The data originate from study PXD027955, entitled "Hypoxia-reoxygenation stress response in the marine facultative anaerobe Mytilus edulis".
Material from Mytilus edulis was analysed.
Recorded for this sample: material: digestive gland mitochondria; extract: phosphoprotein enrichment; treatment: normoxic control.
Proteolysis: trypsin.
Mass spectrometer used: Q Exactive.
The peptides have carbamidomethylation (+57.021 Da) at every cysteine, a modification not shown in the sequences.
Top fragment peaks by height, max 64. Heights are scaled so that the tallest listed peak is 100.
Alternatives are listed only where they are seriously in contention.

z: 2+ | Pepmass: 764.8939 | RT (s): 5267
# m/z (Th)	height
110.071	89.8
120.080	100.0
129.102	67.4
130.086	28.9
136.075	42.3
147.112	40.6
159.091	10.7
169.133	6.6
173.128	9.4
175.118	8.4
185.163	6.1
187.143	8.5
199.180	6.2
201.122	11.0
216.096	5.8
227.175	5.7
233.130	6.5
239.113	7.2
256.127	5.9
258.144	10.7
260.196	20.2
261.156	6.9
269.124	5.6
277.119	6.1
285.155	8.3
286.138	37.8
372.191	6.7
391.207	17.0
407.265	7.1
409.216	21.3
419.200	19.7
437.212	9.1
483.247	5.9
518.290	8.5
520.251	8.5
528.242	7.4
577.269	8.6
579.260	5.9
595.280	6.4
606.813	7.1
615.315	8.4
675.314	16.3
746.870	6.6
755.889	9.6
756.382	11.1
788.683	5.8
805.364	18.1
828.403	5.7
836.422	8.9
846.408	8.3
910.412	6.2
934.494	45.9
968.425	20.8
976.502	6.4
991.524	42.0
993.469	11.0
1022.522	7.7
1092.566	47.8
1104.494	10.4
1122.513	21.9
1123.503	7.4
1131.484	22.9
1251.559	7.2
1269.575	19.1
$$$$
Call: EGLHTGPPGFEFIK
Conf.: 99%
Could also be: none close
Formula: C72H105N17O20; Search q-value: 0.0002; Precursor neutral mass: 1527.773 Da; Residues the ladder does not order: E1-L3, P7-G9
Matched peaks: 120.08 is imm(F), 110.07 is imm(H), 129.10 is y1-H2O, 1092.57 is y10, 934.49 is y8, 991.52 is y9, 147.11 is y1, 130.09 is y1-NH3, 1122.51 is b11, 409.22 is a4, 260.20 is y2, 419.20 is b4-H2O, 1269.58 is b12, 675.31 is internal-PPGFEF, 756.38 is precursor-NH3++, 993.47 is b10, 1104.49 is b11-H2O, 755.89 is precursor-H2O++, 437.21 is b4, 577.27 is b6-H2O, 518.29 is y4-H2O, 520.25 is b5-H2O, 615.32 is y11++, 846.41 is b9, 528.24 is internal-PPGFE, 1251.56 is b12-H2O, 239.11 is internal-HT, 407.27 is y3, 261.16 is internal-FI, 595.28 is b6, 256.13 is internal-TGP, 828.40 is b9-H2O